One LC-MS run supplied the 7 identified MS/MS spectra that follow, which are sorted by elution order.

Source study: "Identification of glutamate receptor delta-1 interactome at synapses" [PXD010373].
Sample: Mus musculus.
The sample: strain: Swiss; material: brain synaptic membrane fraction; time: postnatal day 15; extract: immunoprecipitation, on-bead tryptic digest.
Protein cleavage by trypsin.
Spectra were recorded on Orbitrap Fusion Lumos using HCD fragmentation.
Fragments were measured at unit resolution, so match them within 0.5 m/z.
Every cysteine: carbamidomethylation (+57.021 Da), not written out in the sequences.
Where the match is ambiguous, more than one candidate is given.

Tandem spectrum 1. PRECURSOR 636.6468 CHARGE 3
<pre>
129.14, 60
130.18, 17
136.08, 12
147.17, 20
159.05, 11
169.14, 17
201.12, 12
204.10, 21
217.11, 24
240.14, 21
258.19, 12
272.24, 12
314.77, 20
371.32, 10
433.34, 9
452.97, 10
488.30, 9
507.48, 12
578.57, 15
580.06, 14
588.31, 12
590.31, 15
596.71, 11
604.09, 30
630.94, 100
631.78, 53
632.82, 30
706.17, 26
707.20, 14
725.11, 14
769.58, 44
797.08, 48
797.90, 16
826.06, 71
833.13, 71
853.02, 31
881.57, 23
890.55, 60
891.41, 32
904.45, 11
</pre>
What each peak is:
prec-H2O^3	630.94
y_14^2	826.06
y_1-H2O	129.14
y_15^2	890.55
y_13^2	769.58
b_14^2	853.02
b_15^2 or y_15-H2O^2	881.57
y_2	204.10
b_2-H2O	240.14
y_1	147.17
y_5	590.31
b_2	258.19
immonium W	159.05
y_7	904.45
b_3	371.32
y_7^2	452.97
Hits: {"KEIGQDGFEWQRTEGK": "90%"}
PTMs: none; Calculated monoisotopic mass: 1906.9173 Da; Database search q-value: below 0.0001

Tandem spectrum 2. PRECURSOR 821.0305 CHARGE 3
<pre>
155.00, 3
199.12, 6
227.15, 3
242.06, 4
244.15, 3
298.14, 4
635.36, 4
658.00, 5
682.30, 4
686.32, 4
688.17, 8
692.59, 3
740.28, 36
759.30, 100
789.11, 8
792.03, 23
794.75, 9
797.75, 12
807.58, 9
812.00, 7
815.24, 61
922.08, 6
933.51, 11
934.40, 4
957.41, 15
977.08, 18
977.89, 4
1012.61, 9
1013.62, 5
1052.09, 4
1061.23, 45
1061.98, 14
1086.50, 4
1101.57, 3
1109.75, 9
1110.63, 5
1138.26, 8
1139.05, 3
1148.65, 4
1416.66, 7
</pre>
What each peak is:
y_22^3	759.30
prec-H2O^3	815.24
y_20^2	1061.23
y_21^3	740.28
y_18^2	977.08
y_23^3	797.75
y_17^2	933.51
y_21^2	1109.75
y_15^2	807.58
y_19^2	1012.61
b_21^3 or b_15-NH3^2	688.17
y_22^2	1138.26
b_23^2	1148.65
y_20-H2O^2	1052.09
b_3	244.15
Hits: {"ADGPPASHDGGDRSAAEARQDAYF": "90%"}
PTMs: none; Calculated monoisotopic mass: 2460.0690 Da; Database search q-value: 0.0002; Source protein: TBC1 domain family member 10B (Tbc1d10b, Q8BHL3); Position in protein: 775-798; Organism: Mus musculus

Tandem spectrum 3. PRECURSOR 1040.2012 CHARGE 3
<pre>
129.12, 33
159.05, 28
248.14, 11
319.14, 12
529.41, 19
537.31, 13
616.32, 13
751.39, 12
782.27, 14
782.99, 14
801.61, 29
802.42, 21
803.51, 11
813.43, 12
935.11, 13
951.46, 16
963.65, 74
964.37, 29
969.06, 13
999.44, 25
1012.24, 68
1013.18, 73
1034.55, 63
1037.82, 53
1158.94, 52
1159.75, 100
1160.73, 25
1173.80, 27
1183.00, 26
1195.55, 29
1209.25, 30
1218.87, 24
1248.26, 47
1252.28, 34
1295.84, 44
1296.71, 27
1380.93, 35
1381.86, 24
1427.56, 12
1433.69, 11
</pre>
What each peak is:
y_28^3	963.65
prec-H2O^3	1034.55
y_22^2	1158.94
y_25^2	1295.84
y_27^2	1380.93
y_24^2	1252.28
y_1-H2O	129.12
b_5	529.41
y_15^2	782.27
b_6	616.32
y_5	537.31
b_28-H2O^2 or b_28-NH3^2	1427.56
y_3	319.14
y_2	248.14
Hits: {"TEKGLSSVPEVAEVEPTTKADQGLDFAATK": "90%"}
PTMs: none; Calculated monoisotopic mass: 3117.5718 Da; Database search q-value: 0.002; Source protein: Microtubule-associated protein 2 (Map2, P20357); Position in protein: 1017-1046; Organism: Mus musculus

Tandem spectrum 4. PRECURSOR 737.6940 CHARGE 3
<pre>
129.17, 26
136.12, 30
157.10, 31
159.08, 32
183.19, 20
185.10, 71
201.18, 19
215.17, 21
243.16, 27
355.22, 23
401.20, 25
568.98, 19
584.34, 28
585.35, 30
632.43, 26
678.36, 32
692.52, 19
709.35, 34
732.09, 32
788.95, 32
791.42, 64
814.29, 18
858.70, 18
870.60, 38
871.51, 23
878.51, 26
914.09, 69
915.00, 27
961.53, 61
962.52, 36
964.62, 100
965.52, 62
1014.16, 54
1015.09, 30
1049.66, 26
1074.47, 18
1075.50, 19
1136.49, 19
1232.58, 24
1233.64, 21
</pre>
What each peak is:
y_17^2	964.62
b_2	185.10
y_16^2	914.09
y_18^2	1014.16
y_15^2	870.60
y_14^2	788.95
a_2 or y_1-H2O	157.10
immonium Y	136.12
y_19^2	1049.66
y_6	632.43
y_8	878.51
Hits: {"LAVTSYNDIQDLMDSGNKAR": "90%"}
PTMs: none; Calculated monoisotopic mass: 2210.0637 Da; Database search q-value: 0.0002; Source protein: plus-end-directed kinesin ATPase (Kif1a, A0A087WQE8); Position in protein: 184-203; Organism: Mus musculus

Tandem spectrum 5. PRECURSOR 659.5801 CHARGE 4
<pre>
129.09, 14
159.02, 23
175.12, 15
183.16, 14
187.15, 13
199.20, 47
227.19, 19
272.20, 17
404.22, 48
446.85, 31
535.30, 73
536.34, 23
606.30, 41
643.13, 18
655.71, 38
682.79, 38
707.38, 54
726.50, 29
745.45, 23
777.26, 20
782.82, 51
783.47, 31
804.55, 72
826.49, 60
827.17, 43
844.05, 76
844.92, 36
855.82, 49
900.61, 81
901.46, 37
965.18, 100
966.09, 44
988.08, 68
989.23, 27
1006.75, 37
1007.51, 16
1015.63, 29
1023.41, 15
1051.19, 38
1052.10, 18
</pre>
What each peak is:
b_17^2	965.18
b_16^2	900.61
b_15^2	844.05
y_4	535.30
y_21^3	826.49
y_6	707.38
y_20^3	782.82
y_22^3	855.82
y_3	404.22
y_5	606.30
b_19^2	1051.19
b_18^2	1015.63
y_4+i	536.34
b_2	159.02
y_19^3	745.45
b_3-H2O	272.20
y_1	175.12
Hits: {"ASMLDISRDPLREMALETAMTQR": "99%"}
PTMs: none; Calculated monoisotopic mass: 2634.2928 Da; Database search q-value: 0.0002; Source protein: Tyrosine-protein phosphatase non-receptor type 13 (Ptpn13, Q64512); Position in protein: 502-524; Organism: Mus musculus

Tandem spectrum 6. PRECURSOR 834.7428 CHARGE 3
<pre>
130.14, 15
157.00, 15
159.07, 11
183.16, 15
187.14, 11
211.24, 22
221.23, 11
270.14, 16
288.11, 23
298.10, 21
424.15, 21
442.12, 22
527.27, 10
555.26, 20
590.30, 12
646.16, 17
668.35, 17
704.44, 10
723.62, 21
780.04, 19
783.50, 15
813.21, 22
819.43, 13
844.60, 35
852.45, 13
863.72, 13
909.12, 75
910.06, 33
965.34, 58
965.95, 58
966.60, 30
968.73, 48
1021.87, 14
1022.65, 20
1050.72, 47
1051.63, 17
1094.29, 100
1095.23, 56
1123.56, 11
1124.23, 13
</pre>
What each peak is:
y_20^2	1094.29
y_16^2	909.12
y_17^2	965.95
y_19^2	1050.72
y_15^2	844.60
a_2	288.11
b_4-H2O	442.12
y_13^2	723.62
b_2-H2O	298.10
b_5-H2O	555.26
y_14^2	780.04
b_6-H2O	668.35
y_1-NH3	130.14
y_18^2	1021.87
y_7	819.43
y_5	590.30
immonium W	159.07
y_6	704.44
Hits: {"EWSGLLEELARNGDIDNDTVQK": "99%"}
PTMs: none; Calculated monoisotopic mass: 2501.2034 Da; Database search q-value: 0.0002; Source protein: ATP-dependent 6-phosphofructokinase, platelet type (Pfkp, Q9WUA3); Position in protein: 139-160; Organism: Mus musculus

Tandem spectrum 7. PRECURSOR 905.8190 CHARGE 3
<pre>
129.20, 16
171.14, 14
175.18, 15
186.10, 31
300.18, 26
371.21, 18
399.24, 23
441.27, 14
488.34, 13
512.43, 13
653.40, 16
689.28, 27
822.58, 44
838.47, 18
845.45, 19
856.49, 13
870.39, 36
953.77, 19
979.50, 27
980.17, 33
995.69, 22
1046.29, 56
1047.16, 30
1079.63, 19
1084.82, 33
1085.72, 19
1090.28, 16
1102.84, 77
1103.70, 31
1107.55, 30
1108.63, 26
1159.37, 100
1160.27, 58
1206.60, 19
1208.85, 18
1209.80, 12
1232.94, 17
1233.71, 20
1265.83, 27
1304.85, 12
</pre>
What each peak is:
y_21^2	1159.37
y_20^2	1102.84
y_19^2	1046.29
b_2	186.10
y_10	1107.55
y_6	689.28
y_23^2	1265.83
b_3	300.18
y_10+i	1108.63
b_4	399.24
y_18^2	995.69
y_8	845.45
y_11	1206.60
y_22^2	1208.85
y_15^2 or b_8-NH3	838.47
a_4	371.21
y_1	175.18
b_5	512.43
Hits: {"GQNVLLTENAEVKLVDFGVSAQLDR": "99%"}
PTMs: none; Calculated monoisotopic mass: 2714.4239 Da; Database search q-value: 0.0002